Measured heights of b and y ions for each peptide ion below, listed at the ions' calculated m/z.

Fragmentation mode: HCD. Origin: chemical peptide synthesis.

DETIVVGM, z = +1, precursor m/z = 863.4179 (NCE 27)
150.058, 2 "y1"
207.080, 7 "y2"
245.077, 9 "b2"
306.148, 7 "y3"
346.124, 70 "b3"
405.217, 13 "y4"
459.209, 100 "b4"
558.277, 97 "b5"
657.345, 14 "b6"
714.367, 12 "b7"

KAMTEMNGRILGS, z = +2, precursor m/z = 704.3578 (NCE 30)
106.050, 6 "y1"
163.071, 6 "y2"
200.139, 34 "b2"
331.180, 27 "b3"
432.228, 9 "b4"
510.242, 18 "b9++"
561.270, 16 "b5"
566.784, 34 "b10++"
602.362, 22 "y6"
623.326, 78 "b11++"
651.836, 27 "b12++"
692.311, 11 "b6"
716.405, 47 "y7"
847.445, 60 "y8"
976.488, 65 "y9"
1019.476, 9 "b9"
1077.536, 85 "y10"
1208.576, 100 "y11"
1279.613, 91 "y12"

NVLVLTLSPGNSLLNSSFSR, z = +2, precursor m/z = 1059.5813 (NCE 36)
175.119, 7 "y1"
214.119, 77 "b2"
262.151, 3 "y2"
327.203, 100 "b3"
409.219, 3 "y3"
426.271, 31 "b4"
496.251, 3 "y4"
539.355, 4 "b5"
583.283, 8 "y5"
639.826, 2 "y12++"
640.403, 4 "b6"
697.326, 9 "y6"
810.410, 7 "y7"
923.495, 5 "y8"
937.572, 2 "b9"
1010.527, 10 "y9"
1124.569, 3 "y10"
1181.591, 8 "y11"
1278.644, 88 "y12"
1365.676, 57 "y13"
1478.760, 22 "y14"
1579.807, 22 "y15"
1692.891, 16 "y16"
1791.960, 3 "y17"

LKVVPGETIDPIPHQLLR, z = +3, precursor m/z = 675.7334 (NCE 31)
175.119, 16 "y1"
242.186, 26 "b2"
288.203, 3 "y2"
333.706, 11 "y5++"
341.255, 23 "b3"
382.232, 50 "y6++"
401.287, 5 "y3"
438.774, 1 "y7++"
440.323, 20 "b4"
487.301, 13 "y8++"
529.346, 10 "y4"
544.814, 3 "y9++"
575.329, 2 "b11++"
601.356, 1 "y10++"
651.880, 2 "y11++"
666.405, 9 "y5"
716.401, 2 "y12++"
723.440, 2 "b7"
744.912, 5 "y13++"
763.457, 100 "y6"
793.438, 57 "y14++"
842.973, 10 "y15++"
876.541, 3 "y7"
892.507, 2 "y16++"
956.554, 3 "y17++"
973.594, 66 "y8"
1052.599, 18 "b10"
1088.621, 21 "y9"
1149.651, 2 "b11"
1201.705, 5 "y10"
1262.735, 4 "b12"
1302.753, 4 "y11"
1488.817, 1 "y13"
1585.870, 2 "y14"